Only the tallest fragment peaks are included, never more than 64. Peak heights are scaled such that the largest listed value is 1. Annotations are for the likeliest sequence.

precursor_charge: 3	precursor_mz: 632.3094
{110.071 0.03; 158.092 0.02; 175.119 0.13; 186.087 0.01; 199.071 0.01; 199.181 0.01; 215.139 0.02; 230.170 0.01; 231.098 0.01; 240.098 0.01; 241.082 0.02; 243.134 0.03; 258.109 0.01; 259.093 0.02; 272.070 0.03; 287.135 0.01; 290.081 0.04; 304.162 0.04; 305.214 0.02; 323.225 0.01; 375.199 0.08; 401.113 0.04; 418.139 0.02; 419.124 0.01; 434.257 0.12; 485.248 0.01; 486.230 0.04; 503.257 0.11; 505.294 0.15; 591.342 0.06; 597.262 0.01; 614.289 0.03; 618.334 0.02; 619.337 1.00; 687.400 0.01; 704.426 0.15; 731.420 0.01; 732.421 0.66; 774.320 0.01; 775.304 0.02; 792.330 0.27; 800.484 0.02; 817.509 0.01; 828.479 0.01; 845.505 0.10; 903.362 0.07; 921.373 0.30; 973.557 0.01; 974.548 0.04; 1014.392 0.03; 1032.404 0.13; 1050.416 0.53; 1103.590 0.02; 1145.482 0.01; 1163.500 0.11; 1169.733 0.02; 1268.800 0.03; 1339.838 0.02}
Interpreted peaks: b3 = 619.337, b4 = 732.421, y8 = 1050.416, y7 = 921.373, y6 = 792.330, a4 = 704.426, b2 = 505.294, y8-H2O = 1032.404, y1 = 175.119, b1 = 434.257, y9 = 1163.500, y4 = 503.257, b5 = 845.505, y3 = 375.199, y7-H2O = 903.362, a3 = 591.342, b6 = 974.548, y2 = 304.162, internal EEC(+57.02)-H2O = 401.113, internal EC(+57.02) = 290.081, y4-NH3 = 486.230, internal LE = 243.134, y5-H2O = 614.289, internal EC(+57.02)-H2O = 272.070, internal C(+57.02)EQ = 418.139, b7 = 1103.590, whole tag = 305.214, internal LE-CO = 215.139, internal EE-H2O = 241.082, y6-NH3 = 775.304, internal EE = 259.093, y1-NH3 = 158.092, internal EEC(+57.02) = 419.124, internal AN = 186.087, y4-H2O = 485.248, internal EQ-H2O = 240.098, b5-NH3 = 828.479, internal EQ = 258.109, y9-H2O = 1145.482, a5 = 817.509, y6-H2O = 774.320, y2-NH3 = 287.135, internal EE-CO = 231.098
Peptide matches:
* (+304.21)-EANLLEEC(+57.02)EQAER, confident
Mods: a TMTpro tag on the N-terminus and carbamidomethylation on C8; Chemical formula: C71[13C]7H128N20[15N]2O30S; Cleavages seen: 11 of 12; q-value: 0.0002; Taxon: Rattus norvegicus

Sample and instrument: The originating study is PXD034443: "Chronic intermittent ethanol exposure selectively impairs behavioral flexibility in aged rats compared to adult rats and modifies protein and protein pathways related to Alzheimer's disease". The sample was obtained from Rattus norvegicus. Sample details: material: hippocampus; time: young adult (8 weeks old at start); tmt mix: ethanol gavage and water gavage rats; fraction: 3. Protein digestion was performed with trypsin. Source instrument: Q Exactive HF.